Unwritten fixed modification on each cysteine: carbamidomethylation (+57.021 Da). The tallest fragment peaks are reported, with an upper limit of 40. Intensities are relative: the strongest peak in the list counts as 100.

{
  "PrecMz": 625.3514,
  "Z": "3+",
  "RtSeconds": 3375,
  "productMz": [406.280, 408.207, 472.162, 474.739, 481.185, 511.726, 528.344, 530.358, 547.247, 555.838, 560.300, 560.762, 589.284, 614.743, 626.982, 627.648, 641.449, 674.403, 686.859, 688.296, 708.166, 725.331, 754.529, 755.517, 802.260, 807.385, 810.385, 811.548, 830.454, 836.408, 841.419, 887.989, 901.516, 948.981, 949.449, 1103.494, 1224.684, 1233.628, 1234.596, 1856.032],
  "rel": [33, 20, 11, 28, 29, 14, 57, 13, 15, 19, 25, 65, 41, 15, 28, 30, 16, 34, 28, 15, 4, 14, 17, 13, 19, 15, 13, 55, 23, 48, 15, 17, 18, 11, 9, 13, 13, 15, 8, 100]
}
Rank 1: VTFREMANNGLIPGVKK
Confidence: 0.90
Alternatives: nothing close
Explained intensity: 32%
From protein: Small ribosomal subunit protein uS14 (rpsN, A5FN08)
Taxon: Flavobacterium johnsoniae
Annotation: 528.34 is y5, 754.53 is y7, 811.55 is y8, 406.28 is y8 2+, 555.84 is y11 2+, 887.99 is y16 2+, 949.45 is b8, 560.76 is b10 2+, 1233.63 is b11, 1224.68 is y12-NH3, 1103.49 is b10-NH3

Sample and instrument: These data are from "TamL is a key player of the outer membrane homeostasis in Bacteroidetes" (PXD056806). The material is from Flavobacterium johnsoniae. The sample: medium: CYE medium. Proteins were cut into peptides with trypsin. The measurements were made on timsTOF Pro.